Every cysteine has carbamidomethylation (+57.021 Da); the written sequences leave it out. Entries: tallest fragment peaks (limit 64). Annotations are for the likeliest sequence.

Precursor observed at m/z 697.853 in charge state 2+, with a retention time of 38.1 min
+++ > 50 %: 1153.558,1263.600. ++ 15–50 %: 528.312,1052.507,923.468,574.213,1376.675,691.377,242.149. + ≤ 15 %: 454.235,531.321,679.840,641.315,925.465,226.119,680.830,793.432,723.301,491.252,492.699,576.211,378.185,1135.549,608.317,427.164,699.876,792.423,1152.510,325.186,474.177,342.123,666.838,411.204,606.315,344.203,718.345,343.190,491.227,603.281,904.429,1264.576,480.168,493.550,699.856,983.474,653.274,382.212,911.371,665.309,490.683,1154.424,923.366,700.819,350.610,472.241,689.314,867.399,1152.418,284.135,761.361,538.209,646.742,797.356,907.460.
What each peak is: y(5) 528.312 | y(6) 691.377 | y(7) 792.423 | y(8) 923.468 | y(9) 1052.507 | y(10) 1153.558 | y(11)²⁺ 641.315 | b(2) 242.149 | b(4) 472.241 | b(5) 603.281 | b(7) 867.399 | y(10)-H2O 1135.549 | y(11)-H2O 1263.600 | y(11)-NH3 1264.576 | b(3)-H2O 325.186 | b(4)-H2O 454.235 | int(PGQV) 382.212
Proposed sequence: IQTEMTYPGQVK
ID confidence: secure
Modifications: none; Elemental formula: C61H99N15O20S; Bond coverage: 7 of 11

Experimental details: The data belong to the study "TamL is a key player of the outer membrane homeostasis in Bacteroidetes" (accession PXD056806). The sample under study is from Flavobacterium johnsoniae. Sample conditions: medium: CYE medium. Digestion protease: trypsin. Analysis was carried out on timsTOF Pro.